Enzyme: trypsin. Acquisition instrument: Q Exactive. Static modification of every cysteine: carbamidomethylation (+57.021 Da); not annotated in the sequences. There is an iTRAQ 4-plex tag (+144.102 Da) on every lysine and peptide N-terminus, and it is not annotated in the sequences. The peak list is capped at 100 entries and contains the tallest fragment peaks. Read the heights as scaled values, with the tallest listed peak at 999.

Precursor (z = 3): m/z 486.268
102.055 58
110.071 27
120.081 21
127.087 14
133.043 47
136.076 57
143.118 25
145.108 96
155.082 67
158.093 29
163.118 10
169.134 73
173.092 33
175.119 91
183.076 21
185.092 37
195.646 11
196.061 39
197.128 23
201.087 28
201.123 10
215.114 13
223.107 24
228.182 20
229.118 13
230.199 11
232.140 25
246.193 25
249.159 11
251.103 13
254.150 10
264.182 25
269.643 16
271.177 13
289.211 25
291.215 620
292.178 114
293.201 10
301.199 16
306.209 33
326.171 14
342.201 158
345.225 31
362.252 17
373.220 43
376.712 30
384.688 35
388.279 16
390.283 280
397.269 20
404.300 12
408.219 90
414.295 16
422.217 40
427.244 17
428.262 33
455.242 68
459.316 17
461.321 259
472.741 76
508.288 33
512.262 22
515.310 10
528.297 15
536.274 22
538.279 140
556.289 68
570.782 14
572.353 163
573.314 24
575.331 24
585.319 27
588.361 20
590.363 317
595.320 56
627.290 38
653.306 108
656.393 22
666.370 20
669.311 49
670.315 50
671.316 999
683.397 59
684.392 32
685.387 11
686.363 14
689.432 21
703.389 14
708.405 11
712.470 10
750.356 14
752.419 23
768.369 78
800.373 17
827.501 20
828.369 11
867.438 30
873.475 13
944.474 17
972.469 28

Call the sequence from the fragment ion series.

Since the precursor at m/z 486.268 has charge 3+, its neutral mass is 1455.782 Da.

y series read C-terminus first; origin at water plus a proton (19.018):
y1 291.215: +272.197 = K(+144.10)
y2 390.283: +99.068 = V
y3 461.321: +71.038 = A
y4 590.363: +129.042 = E
y5 689.432: +99.069 = V
Spacing between the final y ion and MH+: 767.36 = an unread stretch

Stepping through the b ions from the N-terminus, beginning from a proton (1.007):
b1 292.178: +291.171 = F with the terminal +144.10
b2 455.242: +163.064 = Y
b3 556.289: +101.047 = T
b4 671.316: +115.027 = D
b5 768.369: +97.053 = P
b6 867.438: +99.069 = V

The matched peptide is FYTDPVEAVK, calculated mass 1455.785 Da.

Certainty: very high, 99%
Peaks accounted for: 102.055 = immonium E; 120.081 = immonium F; 136.076 = immonium Y; 145.108 = intact tag; 169.134 = int(PV-CO); 173.092 = int(EA-CO); 183.076 = int(EA-H2O); 195.646 = y2^2+; 197.128 = int(PV); 201.087 = int(EA); 201.123 = int(VE-CO); 229.118 = int(VE); 264.182 = a1; 291.215 = y1; 292.178 = b1; 326.171 = int(PVE); 390.283 = y2; 427.244 = a2; 455.242 = b2; 461.321 = y3; 528.297 = a3; 538.279 = b3-H2O; 556.289 = b3; 572.353 = y4-H2O; 590.363 = y4; 653.306 = b4-H2O; 671.316 = b4; 689.432 = y5; 750.356 = b5-H2O; 768.369 = b5; 867.438 = b6